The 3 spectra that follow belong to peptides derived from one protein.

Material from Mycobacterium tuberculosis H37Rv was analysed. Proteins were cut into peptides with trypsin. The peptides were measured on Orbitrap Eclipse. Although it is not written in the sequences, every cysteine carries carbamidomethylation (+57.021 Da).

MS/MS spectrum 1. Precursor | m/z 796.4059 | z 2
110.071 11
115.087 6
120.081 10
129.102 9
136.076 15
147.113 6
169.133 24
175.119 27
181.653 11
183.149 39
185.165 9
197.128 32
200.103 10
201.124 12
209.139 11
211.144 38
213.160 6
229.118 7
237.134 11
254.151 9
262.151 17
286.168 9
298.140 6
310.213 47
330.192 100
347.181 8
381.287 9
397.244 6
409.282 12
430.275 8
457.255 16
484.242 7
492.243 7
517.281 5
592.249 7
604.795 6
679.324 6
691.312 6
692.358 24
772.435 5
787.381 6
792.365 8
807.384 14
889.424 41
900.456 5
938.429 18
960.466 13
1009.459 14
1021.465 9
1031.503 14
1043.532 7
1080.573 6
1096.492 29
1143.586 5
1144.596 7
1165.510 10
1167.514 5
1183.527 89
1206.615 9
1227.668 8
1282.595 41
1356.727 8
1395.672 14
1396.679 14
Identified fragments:
a2	169.133
y1	175.119
PL-CO internal	183.149
LV-CO internal	185.165
b2	197.128
TV internal	201.124
PL internal	211.144
LV internal	213.160
y2	262.151
b3	310.213
a4	381.287
PLVS internal	397.244
b4	409.282
y4	492.243
y6	692.358
y7	807.384
b9	900.456
y8	938.429
y9	1009.459
y10	1096.492
y11-H2O	1165.510
y11	1183.527
y12	1282.595
y13	1395.672
y13 isotope	1396.679
Sequences that fit:
* VPLVSSAMDTVTESR [0.99]

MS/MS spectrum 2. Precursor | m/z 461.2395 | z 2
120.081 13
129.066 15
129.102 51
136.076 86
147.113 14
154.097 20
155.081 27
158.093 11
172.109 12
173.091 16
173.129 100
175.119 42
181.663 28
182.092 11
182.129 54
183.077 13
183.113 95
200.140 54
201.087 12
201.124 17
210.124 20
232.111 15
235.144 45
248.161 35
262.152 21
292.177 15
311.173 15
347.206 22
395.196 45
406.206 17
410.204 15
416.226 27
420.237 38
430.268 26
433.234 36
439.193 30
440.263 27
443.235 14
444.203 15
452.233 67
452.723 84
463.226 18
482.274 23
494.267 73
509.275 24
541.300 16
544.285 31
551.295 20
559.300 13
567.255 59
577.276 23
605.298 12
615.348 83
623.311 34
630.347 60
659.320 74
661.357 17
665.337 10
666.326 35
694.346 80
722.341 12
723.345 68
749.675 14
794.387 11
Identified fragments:
y1-H2O	129.102
y1	147.113
a2	200.140
b2-H2O	210.124
y2	248.161
y3	395.196
b4-H2O	410.204
y4-CH4SO	430.268
parent-H2O^2	452.233
parent-NH3^2	452.723
y4	494.267
b5-H2O	509.275
y5-H2O	605.298
y5	623.311
y6-CH4SO	630.347
y6	694.346
Sequences that fit:
* QVAEVM[+15.9949]TK [0.99]

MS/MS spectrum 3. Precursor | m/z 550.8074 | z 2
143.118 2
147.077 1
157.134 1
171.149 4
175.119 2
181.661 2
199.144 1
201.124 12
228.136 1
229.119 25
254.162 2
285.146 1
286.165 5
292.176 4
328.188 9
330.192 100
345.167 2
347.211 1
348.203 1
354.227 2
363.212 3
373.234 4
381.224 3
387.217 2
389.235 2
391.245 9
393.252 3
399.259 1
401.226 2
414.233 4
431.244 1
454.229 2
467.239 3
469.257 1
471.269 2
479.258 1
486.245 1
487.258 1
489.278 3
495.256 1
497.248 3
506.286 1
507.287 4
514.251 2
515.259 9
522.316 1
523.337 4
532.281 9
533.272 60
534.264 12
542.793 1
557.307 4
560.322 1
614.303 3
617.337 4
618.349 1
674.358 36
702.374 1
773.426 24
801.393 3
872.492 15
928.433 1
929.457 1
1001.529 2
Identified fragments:
y1	175.119
a2	201.124
b2	229.119
b3	328.188
y8^2	387.217
y5	560.322
y6	617.337
y7	674.358
y8	773.426
y9	872.492
y10	1001.529
Sequences that fit:
* VEVVGGNVATR [0.99]

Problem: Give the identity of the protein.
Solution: Inosine-5'-monophosphate dehydrogenase (guaB, P9WKI7).

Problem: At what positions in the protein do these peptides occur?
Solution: VPLVSSAMDTVTESR (78-92), QVAEVMTK (184-191), VEVVGGNVATR (307-317).

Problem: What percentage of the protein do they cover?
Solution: 34 of 529 residues; coverage 6%.